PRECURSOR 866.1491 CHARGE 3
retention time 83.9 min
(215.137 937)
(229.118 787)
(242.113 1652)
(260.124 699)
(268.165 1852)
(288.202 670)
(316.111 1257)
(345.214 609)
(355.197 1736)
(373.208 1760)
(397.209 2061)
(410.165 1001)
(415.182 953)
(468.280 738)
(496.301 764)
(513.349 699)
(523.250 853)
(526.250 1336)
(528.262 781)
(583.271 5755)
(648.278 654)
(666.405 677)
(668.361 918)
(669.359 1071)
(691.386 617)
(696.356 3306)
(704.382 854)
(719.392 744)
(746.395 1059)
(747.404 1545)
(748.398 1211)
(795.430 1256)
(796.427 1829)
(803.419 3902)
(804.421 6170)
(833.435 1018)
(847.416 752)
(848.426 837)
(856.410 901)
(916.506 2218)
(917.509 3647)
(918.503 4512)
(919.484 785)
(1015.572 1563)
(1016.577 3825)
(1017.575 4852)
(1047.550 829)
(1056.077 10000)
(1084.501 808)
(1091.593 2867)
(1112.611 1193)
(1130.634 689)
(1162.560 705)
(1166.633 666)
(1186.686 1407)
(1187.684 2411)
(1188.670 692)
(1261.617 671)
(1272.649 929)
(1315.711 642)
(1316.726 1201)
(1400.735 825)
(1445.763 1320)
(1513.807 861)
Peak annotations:
mz,ion
242.113,b3-H2O
260.124,b3
288.202,y2
345.214,a4
355.197,b4-H2O
373.208,b4
468.280,b5-H2O
513.349,y4
1047.550,y18-NH3(2+)
1056.077,y18(2+)
1112.611,y19(2+)
1272.649,y10
1400.735,y11
Shortlist: {"GTTLIPNLSSVLKDETVWEKPLR": "90%"}
PTMs: none; Molecular formula: C117H194N30O36; Monoisotopic mass: 2595.4272 Da; Protein: Cytochrome P450 2D26 (Cyp2d26, Q8CIM7); Organism: Mus musculus; Precursor neutral mass: 2595.425 Da; Order taken from the database: G1-T3, P6-L12, D14-E19, K20-P21, L22-R23

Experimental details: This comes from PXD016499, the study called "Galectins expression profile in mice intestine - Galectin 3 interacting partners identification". Derived from Mus musculus. The sample: strain: C57BL/6; material: jejunum enterocytes. The protein sample was treated with trypsin for digestion. Ion dissociation was performed by HCD.